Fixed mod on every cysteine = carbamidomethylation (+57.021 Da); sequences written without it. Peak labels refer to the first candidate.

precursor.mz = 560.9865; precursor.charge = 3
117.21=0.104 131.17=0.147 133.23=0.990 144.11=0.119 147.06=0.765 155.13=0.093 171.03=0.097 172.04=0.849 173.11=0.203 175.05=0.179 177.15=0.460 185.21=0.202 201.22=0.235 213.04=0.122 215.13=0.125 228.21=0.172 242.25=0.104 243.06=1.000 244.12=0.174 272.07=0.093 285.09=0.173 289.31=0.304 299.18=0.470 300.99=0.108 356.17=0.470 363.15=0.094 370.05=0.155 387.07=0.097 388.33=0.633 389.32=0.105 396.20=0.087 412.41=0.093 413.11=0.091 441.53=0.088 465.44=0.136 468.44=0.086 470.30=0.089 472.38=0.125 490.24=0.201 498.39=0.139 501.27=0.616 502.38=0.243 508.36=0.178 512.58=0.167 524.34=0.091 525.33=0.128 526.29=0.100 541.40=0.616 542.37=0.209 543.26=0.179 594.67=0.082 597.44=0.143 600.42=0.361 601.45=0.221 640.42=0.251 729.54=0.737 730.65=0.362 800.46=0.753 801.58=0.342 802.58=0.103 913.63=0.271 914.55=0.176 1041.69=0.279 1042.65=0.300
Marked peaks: a2 144.11, b2 172.04, y1 175.05, a3 215.13, b3 243.06, y2 289.31, y5(2+) 300.99, b4 356.17, y3 388.33, y3 13C 389.32, b9(2+) 441.53, b5 470.30, y4 501.27, y4 13C 502.38, b6-17 524.34, b6 or b11(2+) 541.40, y5 600.42, b7 640.42, y6 729.54, y6 13C 730.65, y7 800.46, y7 13C 801.58, y8 913.63, y8 13C 914.55, y9 1041.69
Candidate sequences:
1. [Carbamyl]-GAALNAVQIAEVLVNR, 90%
Modified residues: carbamylation on the N-terminus
Chemical formula: C72H125N23O23
Precursor error: +3.4 ppm
Share of listed intensity explained: 54%
Cleavages seen: 13 of 15
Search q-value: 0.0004
Residues whose order the peaks leave open: G1-A2, A6-V7

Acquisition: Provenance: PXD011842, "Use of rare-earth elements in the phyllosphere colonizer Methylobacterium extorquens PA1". Species: Methylorubrum extorquens PA1. Experimental condition: strain: PA1; material: bacterial cells. The protease here was trypsin. Run on Orbitrap Fusion, fragmented with HCD. Fragments were measured at unit resolution, so match them within 0.5 m/z.